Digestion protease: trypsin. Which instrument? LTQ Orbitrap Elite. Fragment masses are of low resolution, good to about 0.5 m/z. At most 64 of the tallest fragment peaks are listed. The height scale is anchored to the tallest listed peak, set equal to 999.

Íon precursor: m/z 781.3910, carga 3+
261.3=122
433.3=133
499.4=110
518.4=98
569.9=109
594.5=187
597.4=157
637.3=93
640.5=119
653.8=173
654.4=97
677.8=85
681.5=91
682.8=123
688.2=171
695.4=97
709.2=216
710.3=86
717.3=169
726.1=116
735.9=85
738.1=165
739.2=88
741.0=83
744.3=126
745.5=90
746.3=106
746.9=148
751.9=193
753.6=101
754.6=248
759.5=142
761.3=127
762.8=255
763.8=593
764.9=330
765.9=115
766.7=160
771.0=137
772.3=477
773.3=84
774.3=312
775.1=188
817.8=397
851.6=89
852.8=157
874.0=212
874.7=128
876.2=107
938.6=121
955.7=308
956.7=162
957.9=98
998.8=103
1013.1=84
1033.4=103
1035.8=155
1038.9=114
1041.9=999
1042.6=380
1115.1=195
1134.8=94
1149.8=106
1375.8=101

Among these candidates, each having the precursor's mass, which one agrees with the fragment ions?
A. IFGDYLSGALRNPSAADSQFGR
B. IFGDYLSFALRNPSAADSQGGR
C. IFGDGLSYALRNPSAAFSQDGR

IFGDYLSGALRNPSAADSQFGR (A). Ion types: b and y; matched: 22 for A, 11 for B and 20 for C.

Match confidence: very strong
Labelled peaks: 1041.9 y20(2+); 817.8 y16(2+) or b16(2+); 774.3 y15(2+); 955.7 y18(2+); 709.2 y6 or b6; 874.0 y17(2+); 1115.1 y21(2+); 594.5 y5; 597.4 b11(2+); 433.3 b4; 261.3 b2; 938.6 y9; 746.3 b14(2+); 518.4 y10(2+); 654.4 b12(2+); 851.6 y8; 1013.1 y19(2+)